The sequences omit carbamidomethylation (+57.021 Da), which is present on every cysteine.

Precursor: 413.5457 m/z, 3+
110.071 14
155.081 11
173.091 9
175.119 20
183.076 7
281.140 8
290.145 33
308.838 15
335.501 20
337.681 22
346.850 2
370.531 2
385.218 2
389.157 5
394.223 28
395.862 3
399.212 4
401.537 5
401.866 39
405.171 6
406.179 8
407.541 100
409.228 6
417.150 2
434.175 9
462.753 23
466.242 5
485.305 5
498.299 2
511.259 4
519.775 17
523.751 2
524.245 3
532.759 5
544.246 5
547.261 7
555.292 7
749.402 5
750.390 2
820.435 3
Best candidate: EANHLIRDDR - 0.99
Modified residues: none
Formula: C50H83N19O18
Calculated mass: 1237.6163 Da
Error: -0.9 ppm
Observed mass: 1237.615 Da
Order not shown by the fragments: none
Peak assignments: 407.541: precursor-H2O+++; 290.145: y2+; 394.223: y6++; 462.753: y7++; 337.681: y5++; 175.119: y1+; 519.775: y8++; 308.838: y7+++; 110.071: imm(H); 173.091: a2+; 434.175: b4-H2O+; 281.140: y4++; 555.292: y9++; 183.076: b2-H2O+; 547.261: b5-H2O+; 405.171: y3+; 544.246: y4-NH3+; 466.242: b8-H2O++; 532.759: b9++; 511.259: y8-NH3++; 524.245: b9-NH3++; 346.850: y8+++; 498.299: LIRD internal; 370.531: y9+++; 523.751: b9-H2O++; 385.218: y6-H2O++

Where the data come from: The biological source of the sample is Homo sapiens. These are HCD spectra.